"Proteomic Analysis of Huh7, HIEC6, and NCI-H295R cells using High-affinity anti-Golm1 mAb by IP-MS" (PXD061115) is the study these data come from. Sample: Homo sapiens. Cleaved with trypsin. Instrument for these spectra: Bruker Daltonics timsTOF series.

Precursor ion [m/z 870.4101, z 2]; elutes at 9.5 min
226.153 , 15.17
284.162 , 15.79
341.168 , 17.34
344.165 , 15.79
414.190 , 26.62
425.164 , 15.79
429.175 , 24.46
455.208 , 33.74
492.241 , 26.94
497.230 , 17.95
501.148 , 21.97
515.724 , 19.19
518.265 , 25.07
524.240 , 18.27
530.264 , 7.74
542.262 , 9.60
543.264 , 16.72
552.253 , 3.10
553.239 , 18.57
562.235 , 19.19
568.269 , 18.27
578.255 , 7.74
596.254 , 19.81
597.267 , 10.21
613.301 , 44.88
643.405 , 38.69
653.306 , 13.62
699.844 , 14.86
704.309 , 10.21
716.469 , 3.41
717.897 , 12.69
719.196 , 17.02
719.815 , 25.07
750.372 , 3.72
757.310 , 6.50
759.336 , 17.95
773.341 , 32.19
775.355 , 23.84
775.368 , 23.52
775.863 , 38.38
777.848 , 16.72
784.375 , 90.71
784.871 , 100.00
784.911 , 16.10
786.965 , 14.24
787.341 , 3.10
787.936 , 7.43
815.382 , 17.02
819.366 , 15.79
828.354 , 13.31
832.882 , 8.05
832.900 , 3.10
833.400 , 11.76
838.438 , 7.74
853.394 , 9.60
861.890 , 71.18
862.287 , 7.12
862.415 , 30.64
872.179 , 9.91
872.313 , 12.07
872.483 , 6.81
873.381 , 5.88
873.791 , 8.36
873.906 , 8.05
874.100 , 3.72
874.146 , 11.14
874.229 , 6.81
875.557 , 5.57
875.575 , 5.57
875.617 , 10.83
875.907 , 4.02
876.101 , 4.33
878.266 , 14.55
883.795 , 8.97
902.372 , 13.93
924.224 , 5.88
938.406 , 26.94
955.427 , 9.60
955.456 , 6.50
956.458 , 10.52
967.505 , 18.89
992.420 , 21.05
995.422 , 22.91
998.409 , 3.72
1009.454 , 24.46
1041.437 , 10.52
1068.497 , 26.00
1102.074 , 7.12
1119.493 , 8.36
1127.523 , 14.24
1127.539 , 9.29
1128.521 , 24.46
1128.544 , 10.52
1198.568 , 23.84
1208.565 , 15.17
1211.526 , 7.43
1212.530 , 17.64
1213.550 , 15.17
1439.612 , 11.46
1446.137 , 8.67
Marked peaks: none made
Rank 1: unidentified